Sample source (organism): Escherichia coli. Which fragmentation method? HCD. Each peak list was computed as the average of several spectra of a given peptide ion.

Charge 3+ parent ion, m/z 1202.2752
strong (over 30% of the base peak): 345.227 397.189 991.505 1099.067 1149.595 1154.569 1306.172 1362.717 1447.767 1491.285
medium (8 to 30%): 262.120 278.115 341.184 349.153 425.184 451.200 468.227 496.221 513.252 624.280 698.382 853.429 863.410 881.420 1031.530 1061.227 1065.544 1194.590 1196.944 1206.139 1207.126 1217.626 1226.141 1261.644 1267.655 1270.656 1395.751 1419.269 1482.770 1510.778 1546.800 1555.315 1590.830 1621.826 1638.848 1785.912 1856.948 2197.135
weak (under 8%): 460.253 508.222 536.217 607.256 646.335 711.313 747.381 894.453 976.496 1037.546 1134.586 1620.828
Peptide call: FGGYAQSGLLAEITPDKAFQDKLYPFTWDAVR
ID confidence: very strong
Other possibilities: none in contention
Elemental formula: C169H246N40O48
Calculated monoisotopic mass: 3603.8038 Da
Explained intensity: 90%
Cleavages seen: 25 of 31
Species: Escherichia coli
Annotated peaks: 262.120 (b3) | 278.115 (int GGY) | 341.184 (int PDK) | 345.227 (y3) | 349.153 (int GGYA) | 397.189 (a4) | 425.184 (b4) | 460.253 (y4) | 468.227 (a5) | 496.221 (b5) | 607.256 (b6-NH3) | 624.280 (b6) | 646.335 (y5) | 698.382 (y11^2+) | 711.313 (b7) | 747.381 (y6) | 853.429 (a9) | 863.410 (b9-H2O) | 881.420 (b9) | 894.453 (y7) | 976.496 (b10-H2O) | 991.505 (y8) | 1037.546 (a11) | 1065.544 (b11) | 1099.067 (y18^2+) | 1149.595 (y19^2+) | 1154.569 (y9) | 1194.590 (b12) | 1206.139 (y20^2+) | 1217.626 (b23-NH3^2+) | 1226.141 (b23^2+) | 1261.644 (y21-H2O^2+) | 1267.655 (y10) | 1270.656 (y21^2+) | 1306.172 (y22^2+) | 1362.717 (y23^2+) | 1395.751 (y11) | 1419.269 (y24^2+) | 1447.767 (y25^2+) | 1482.770 (y26-NH3^2+) | 1491.285 (y26^2+) | 1510.778 (y12) | 1546.800 (y27-NH3^2+) | 1555.315 (y27^2+) | 1590.830 (y28^2+) | 1621.826 (y13-NH3) | 1638.848 (y13) | 1785.912 (y14) | 1856.948 (y15) | 2197.135 (y18)